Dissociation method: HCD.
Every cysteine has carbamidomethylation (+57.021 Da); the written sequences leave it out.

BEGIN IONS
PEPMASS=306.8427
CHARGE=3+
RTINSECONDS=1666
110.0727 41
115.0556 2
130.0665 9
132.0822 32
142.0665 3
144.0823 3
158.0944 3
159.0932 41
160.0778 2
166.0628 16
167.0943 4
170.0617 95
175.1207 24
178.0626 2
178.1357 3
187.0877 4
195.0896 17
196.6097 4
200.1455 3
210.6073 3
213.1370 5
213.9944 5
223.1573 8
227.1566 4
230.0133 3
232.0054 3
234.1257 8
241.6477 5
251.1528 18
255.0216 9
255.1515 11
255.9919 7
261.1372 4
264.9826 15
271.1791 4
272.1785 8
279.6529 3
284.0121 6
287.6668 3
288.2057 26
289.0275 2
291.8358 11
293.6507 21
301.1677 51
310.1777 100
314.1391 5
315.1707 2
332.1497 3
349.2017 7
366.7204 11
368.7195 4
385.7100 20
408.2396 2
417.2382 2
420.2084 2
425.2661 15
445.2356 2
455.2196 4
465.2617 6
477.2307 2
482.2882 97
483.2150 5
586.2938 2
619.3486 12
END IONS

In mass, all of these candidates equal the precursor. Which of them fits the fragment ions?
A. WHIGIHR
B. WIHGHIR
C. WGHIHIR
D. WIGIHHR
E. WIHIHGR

B fits best. The number of matched b and y ions is 6 for A, 9 for B, 5 for C, 4 for D and 6 for E.

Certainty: 99%
Peak assignments:
imm H: 110.0727
y1-NH3: 158.0944
imm W: 159.0932
int HG-CO: 167.0943
y1: 175.1207
int HG: 195.0896
y3++: 213.1370
int IH-CO: 223.1573
y4++: 241.6477
int IH: 251.1528
y2-NH3: 271.1791
a2: 272.1785
y2: 288.2057
precursor-NH3+++: 301.1677
y5++: 310.1777
int HGH: 332.1497
y6++: 366.7204
y3-NH3: 408.2396
y3: 425.2661
int IHGH: 445.2356
y4-NH3: 465.2617
y4: 482.2882
y5: 619.3486